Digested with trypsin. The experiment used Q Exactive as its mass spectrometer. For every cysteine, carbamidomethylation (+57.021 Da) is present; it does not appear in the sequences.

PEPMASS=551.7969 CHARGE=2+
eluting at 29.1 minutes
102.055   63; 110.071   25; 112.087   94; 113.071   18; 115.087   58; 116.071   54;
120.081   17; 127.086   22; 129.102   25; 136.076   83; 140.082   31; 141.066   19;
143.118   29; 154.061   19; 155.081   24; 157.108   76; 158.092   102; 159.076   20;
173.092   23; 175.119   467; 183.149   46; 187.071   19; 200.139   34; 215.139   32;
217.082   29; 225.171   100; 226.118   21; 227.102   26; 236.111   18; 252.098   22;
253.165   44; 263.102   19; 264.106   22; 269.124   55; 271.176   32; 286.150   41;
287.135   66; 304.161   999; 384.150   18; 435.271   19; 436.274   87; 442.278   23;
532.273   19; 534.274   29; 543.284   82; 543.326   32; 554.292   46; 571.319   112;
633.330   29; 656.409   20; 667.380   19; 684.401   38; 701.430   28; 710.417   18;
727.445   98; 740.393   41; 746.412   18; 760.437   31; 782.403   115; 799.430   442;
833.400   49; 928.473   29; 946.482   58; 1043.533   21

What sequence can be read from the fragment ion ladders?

The precursor ion at m/z 551.7969 carries charge 2+, so its neutral mass is 1101.579 Da.

y-ion series, C-terminus onward, starting at 19.018 (water plus a proton):
y1 175.119: +156.101 = R
y2 304.161: +129.042 = E
y4 532.273: +228.112 = a gap that could be D + L/I, or E + V, or M + P
y(n) 833.400: +301.127 = an unresolved gap
y(n) 946.482: +113.082 = L/I
From the last y ion up to MH+: 156.10 = R

From the N-terminus, the b series, with one proton (1.007) as its origin:
b(n) 442.278: +441.271 = an unresolved gap
b(n) 571.319: +129.041 = E
b(n) 684.401: +113.082 = L/I
b(n) 799.430: +115.029 = D
b(n) 928.473: +129.043 = E
From the last b ion to the whole peptide (MH+ - H2O): 156.10 = R

Joining the ladders at b 442.278 and y 833.400: 172.08 = a gap that could be A + T

These steps get as far as RL[gap 172.08]ELDER, leaving the gaps open. Any L could be I.

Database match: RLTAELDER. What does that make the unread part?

172.08 = TA (calculated 172.085)
Total: 1101.578 Da calculated, 1101.579 Da from the precursor.

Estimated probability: 99%
Annotated peaks: 102.055 [imm E] | 112.087 [imm R-NH3] | 155.081 [TA-H2O internal] | 157.108 [y1-H2O] | 158.092 [y1-NH3] | 173.092 [TA internal] | 175.119 [y1] | 215.139 [LT internal] | 253.165 [b2-NH3] | 286.150 [y2-H2O] | 287.135 [y2-NH3] | 304.161 [y2] | 442.278 [b4] | 532.273 [y4] | 543.284 [precursor-NH3^2] | 543.326 [a5] | 554.292 [b5-NH3] | 571.319 [b5] | 656.409 [a6] | 667.380 [b6-NH3] | 684.401 [b6] | 782.403 [b7-NH3] | 799.430 [b7] | 833.400 [y7] | 928.473 [b8] | 946.482 [y8]